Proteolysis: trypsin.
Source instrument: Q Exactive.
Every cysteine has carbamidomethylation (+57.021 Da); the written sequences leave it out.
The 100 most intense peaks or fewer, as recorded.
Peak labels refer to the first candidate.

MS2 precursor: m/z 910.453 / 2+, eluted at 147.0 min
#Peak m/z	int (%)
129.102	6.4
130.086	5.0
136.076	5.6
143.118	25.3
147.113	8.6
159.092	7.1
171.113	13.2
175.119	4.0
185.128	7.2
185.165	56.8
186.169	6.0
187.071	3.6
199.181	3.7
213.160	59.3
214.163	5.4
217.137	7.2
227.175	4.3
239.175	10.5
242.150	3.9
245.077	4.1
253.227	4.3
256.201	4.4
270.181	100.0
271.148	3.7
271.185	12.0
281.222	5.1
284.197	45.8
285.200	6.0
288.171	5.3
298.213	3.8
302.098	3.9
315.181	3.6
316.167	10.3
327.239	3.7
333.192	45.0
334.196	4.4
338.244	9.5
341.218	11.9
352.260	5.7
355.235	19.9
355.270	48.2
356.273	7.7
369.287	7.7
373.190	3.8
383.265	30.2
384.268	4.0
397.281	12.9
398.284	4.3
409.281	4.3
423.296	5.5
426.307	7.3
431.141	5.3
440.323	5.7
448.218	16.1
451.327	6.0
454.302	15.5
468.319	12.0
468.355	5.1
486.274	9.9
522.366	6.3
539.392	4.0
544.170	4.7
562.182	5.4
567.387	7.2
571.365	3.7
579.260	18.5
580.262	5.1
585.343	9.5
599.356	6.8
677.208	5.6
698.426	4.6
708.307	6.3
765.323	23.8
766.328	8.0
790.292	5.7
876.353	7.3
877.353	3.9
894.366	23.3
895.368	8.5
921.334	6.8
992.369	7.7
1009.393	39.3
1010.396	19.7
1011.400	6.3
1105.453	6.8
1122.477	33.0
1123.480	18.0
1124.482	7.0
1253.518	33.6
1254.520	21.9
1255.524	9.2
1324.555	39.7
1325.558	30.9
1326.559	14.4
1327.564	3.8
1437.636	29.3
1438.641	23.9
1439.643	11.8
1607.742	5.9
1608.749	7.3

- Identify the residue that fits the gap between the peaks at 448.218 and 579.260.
  The gap amounts to 131.042; the matching residue is methionine (M) at residue mass 131.040.

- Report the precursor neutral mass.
  The neutral mass is 1818.891 Da, from (m/z − 1.00728) × 2.

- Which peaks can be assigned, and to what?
  147.11  y1
333.19  y2
448.22  y3
579.26  y4
708.31  y5
765.32  y6
894.37  y7
1009.39  y8
1122.48  y9
1253.52  y10
1324.56  y11
1437.64  y12
1607.74  y14
213.16  b2
270.18  b3
383.27  b4
567.39  b6
698.43  b7
129.10  y1-H2O
130.09  y1-NH3
315.18  y2-H2O
316.17  y2-NH3
876.35  y7-H2O
992.37  y8-NH3
1105.45  y9-NH3
185.17  a2
355.27  a4
539.39  a6
143.12  internal-LG-CO
171.11  internal-LG
185.13  internal-LA
187.07  internal-EG
199.18  internal-IL-CO
227.18  internal-IL
245.08  internal-DE
284.20  internal-LGI
298.21  internal-ILA
302.10  internal-DEG
355.24  internal-GILA
397.28  internal-LGIL
431.14  internal-DEGE
159.09  W immonium
186.17  a2 13C
214.16  b2 13C
271.19  b3 13C
285.20  internal-LGI 13C
334.20  y2 13C
356.27  a4 13C
384.27  b4 13C
398.28  internal-LGIL 13C
580.26  y4 13C
766.33  y6 13C
877.35  y7-H2O 13C
895.37  y7 13C
1010.40  y8 13C
1011.40  y8 13C2
1123.48  y9 13C
1124.48  y9 13C2
1254.52  y10 13C
1255.52  y10 13C2
1325.56  y11 13C
1326.56  y11 13C2
1327.56  y11 13C3
1438.64  y12 13C
1439.64  y12 13C2
1608.75  y14 13C

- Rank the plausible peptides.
  VLGILAMIDEGEMDWK
Est. probability: 0.99

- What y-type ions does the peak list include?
  y1, y2, y3, y4, y5, y6, y7, y8, y9, y10, y11, y12 and y14.

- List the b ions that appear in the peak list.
  b2, b3, b4, b6 and b7.

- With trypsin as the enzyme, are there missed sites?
  None.

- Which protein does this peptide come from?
  inorganic diphosphatase (ppa2, A0A8C4EEJ7), residues 201 to 216.